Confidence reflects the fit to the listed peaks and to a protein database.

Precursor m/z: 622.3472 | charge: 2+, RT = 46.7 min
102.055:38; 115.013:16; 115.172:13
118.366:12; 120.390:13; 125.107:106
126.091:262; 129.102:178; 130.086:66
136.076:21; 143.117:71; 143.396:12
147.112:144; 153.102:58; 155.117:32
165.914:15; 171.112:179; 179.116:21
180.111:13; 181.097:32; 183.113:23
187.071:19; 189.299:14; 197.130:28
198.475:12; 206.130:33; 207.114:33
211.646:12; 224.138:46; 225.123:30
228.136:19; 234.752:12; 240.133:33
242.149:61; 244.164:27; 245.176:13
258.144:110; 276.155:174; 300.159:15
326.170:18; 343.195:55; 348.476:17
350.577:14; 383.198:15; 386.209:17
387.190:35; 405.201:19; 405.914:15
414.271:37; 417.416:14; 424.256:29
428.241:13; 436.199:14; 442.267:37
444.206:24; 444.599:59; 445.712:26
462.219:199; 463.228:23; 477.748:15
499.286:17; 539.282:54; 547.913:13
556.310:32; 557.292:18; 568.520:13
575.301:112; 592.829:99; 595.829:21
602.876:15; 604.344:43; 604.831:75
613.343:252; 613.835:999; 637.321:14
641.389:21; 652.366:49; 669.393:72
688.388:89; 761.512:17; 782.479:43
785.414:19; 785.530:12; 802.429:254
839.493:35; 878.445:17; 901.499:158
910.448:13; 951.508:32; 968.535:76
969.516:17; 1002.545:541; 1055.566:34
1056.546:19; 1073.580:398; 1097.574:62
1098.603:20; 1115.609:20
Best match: (+42.01)-KATVNLLGEEK
Reliability: 0.99
Modifications: acetylation on the N-terminus
Elemental formula: C54H94N14O19
Precursor error: -1.7 ppm
Explained intensity: 76%
Bond coverage: 10 of 10
From protein: Receptor expression-enhancing protein 5 (REEP5, Q00765)
Protein positions: 176-186
Organism: Homo sapiens
Ions assigned: 147.112 (y1) | 276.155 (y2) | 405.201 (y3) | 462.219 (y4) | 575.301 (y5) | 688.388 (y6) | 802.429 (y7) | 901.499 (y8) | 1002.545 (y9) | 1073.580 (y10) | 171.112 (b1) | 242.149 (b2) | 343.195 (b3) | 442.267 (b4) | 556.310 (b5) | 669.393 (b6) | 782.479 (b7) | 839.493 (b8) | 968.535 (b9) | 1097.574 (b10) | 129.102 (y1-H2O) | 130.086 (y1-NH3) | 258.144 (y2-H2O) | 387.190 (y3-H2O) | 444.206 (y4-H2O) | 557.292 (y5-H2O) | 1055.566 (y10-H2O) | 1056.546 (y10-NH3) | 224.138 (b2-H2O) | 225.123 (b2-NH3) | 326.170 (b3-NH3) | 424.256 (b4-H2O) | 539.282 (b5-NH3) | 652.366 (b6-NH3) | 951.508 (b9-NH3) | 143.117 (a1) | 414.271 (a4) | 613.343 (parent-H2O++) | 613.835 (parent-NH3++) | 187.071 (int(GE)) | 228.136 (int(NL)) | 102.055 (immonium E)

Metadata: Organism: Homo sapiens. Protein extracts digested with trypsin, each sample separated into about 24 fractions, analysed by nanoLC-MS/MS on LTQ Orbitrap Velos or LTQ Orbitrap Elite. Proteolytic enzyme: trypsin. The fragmentation method was HCD.